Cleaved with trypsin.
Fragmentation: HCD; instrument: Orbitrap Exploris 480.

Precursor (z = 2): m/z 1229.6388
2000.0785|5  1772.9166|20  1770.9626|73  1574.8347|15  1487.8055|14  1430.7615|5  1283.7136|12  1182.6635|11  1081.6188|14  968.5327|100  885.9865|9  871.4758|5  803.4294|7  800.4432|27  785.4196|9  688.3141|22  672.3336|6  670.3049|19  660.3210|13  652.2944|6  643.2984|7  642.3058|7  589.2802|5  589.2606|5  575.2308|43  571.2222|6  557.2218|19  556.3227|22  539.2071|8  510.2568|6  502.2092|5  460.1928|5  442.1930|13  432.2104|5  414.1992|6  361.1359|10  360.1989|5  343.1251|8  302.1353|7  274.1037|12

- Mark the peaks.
    360.20 y3
  556.32 y5
  800.44 y7
  871.48 y8
  968.53 y9
  1081.62 y10
  1182.66 y11
  1283.71 y12
  1487.81 y14
  1574.83 y15
  1770.96 y17
  885.99 y17^2
  274.10 b3
  361.14 b4
  575.23 b6
  688.31 b7
  343.13 b4-H2O
  442.19 b5-H2O
  557.22 b6-H2O
  670.30 b7-H2O
  660.32 a7
  302.14 int. SVD

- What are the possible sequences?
  SGESVDIPVSGFTTLPAPFPVNAR
Conf.: secure, 99%
Also possible: -

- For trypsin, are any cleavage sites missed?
  Zero.

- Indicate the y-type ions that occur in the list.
  y3, y5, y7, y8, y9, y10, y11, y12, y14, y15 and y17.

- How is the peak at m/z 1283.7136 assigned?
  That's y12 at m/z 1283.7136, in other words the last 12 residues (TTLPAPFPVNAR), charge 1+.